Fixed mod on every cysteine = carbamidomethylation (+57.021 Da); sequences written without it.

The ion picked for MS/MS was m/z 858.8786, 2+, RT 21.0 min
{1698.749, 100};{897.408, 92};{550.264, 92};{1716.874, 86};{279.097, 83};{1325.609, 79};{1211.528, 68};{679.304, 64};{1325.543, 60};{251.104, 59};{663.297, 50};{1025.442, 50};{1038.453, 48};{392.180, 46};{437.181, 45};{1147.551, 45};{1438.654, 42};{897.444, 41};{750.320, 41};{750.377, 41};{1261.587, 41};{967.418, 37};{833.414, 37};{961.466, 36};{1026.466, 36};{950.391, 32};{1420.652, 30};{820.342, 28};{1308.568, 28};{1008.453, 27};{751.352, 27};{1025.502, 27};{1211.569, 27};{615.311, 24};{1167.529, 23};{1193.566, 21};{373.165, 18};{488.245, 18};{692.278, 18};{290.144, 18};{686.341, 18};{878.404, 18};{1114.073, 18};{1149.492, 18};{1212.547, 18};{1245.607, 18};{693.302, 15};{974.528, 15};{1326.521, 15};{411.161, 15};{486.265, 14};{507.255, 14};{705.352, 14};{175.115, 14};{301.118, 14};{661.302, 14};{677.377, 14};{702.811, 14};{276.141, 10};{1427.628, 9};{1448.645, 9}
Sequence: DYINGEQFAELM(+15.99)DR
How sure: 99%
Precursor error: -2.0 ppm | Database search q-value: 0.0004 | Order not shown by the fragments: D1-Y2, G5-E6
Ions assigned: 175.115 y1 +R | 290.144 y2 +D | 437.181 y3 +M(+15.99) | 550.264 y4 +L | 679.304 y5 +E | 897.408 y7 +FA | 1211.528 y10 +GEQ | 663.297 y11 2+ +N | 1438.654 y12 +I | 279.097 b2 +DY | 392.180 b3 +I | 692.278 b6 +NGE | 820.342 b7 +Q | 967.418 b8 +F | 1038.453 b9 +A | 1427.628 b12 +ELM(+15.99) | 486.265 y4-CH4SO | 615.311 y5-CH4SO | 661.302 y5-H2O | 686.341 y6-CH4SO | 833.414 y7-CH4SO | 961.466 y8-CH4SO | 1008.453 y8-NH3 | 1420.652 y12-H2O | 950.391 b8-NH3 | 1149.492 b10-H2O | 251.104 a2

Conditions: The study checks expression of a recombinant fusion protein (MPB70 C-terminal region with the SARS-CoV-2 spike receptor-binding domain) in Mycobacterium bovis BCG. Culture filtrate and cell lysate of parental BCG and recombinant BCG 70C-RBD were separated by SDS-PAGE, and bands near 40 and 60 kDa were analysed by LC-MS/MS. Experimental condition: organism: Mycobacterium bovis BCG; medium: Sauton medium; extract: SDS-PAGE gel band, in-gel trypsin digest. Enzyme: trypsin. Mass spectrometer: TripleTOF 5600.